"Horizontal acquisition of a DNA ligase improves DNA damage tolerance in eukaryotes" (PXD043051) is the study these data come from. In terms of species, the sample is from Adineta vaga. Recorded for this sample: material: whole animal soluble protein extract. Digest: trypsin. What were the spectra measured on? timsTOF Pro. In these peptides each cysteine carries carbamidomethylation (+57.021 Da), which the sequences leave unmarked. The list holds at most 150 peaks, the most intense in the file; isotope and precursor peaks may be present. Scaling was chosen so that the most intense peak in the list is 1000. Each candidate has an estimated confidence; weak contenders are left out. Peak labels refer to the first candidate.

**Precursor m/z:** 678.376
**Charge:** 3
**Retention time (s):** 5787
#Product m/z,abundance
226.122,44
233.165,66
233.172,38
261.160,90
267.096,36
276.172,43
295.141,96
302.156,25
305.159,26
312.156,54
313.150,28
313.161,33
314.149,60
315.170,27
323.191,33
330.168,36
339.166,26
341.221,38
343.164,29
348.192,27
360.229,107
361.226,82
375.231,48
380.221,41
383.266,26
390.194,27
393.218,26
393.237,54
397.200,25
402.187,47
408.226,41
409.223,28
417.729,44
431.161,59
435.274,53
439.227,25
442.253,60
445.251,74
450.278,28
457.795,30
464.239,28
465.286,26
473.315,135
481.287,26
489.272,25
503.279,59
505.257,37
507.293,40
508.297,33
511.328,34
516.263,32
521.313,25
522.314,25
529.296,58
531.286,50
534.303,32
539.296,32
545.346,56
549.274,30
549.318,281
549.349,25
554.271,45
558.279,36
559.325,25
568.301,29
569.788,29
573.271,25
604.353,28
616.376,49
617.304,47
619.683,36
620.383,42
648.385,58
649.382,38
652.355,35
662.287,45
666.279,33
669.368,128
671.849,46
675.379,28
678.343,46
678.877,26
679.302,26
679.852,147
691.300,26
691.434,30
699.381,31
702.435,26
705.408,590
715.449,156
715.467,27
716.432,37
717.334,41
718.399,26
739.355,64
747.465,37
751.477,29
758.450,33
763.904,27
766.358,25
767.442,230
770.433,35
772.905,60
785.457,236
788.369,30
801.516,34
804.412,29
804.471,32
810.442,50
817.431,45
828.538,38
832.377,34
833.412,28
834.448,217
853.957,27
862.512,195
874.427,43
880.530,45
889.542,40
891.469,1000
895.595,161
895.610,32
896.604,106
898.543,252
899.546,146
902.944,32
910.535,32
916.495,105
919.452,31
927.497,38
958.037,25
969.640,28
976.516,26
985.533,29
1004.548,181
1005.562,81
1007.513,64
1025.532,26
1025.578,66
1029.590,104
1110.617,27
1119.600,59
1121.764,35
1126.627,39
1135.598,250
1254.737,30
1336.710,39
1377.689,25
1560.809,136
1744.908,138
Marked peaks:
* 233.17 = a2
* 261.16 = b2
* 295.14 = internal-PQS-H2O
* 302.16 = internal-MLG
* 305.16 = y2-NH3
* 313.15 = internal-PQS
* 343.16 = internal-GEGV
* 360.23 = b3
* 417.73 = y7^2
* 435.27 = y3
* 445.25 = internal-SIML
* 473.32 = b4
* 549.32 = y4
* 568.30 = y10^2
* 648.39 = y5
* 649.38 = y5 M+1
* 705.41 = y6
* 767.44 = b7-H2O
* 785.46 = b7
* 817.43 = y7-NH3
* 834.45 = y7
* 880.53 = b8-H2O
* 891.47 = y8
* 898.54 = b8
* 899.55 = b8 M+1
* 1004.55 = y9
* 1029.59 = b9
* 1135.60 = y10
* 1560.81 = y14
Best hit: IFVIPQSIMLGEGVNLFR (prob. 0.90)
PTMs: none | Molecular formula: C95H153N23O24S | Monoisotopic mass: 2032.1180 Da | Neutral mass: 2032.106 Da | Residues the ladder does not order: I1-F2, P5-S7, L16-R18
Further peaks fit a co-eluting peptide: DITYFVQSLLR [z=2] - b3 330.17, y5 616.38, y6 715.45, y7 862.51, y8 1025.58, y9 1126.63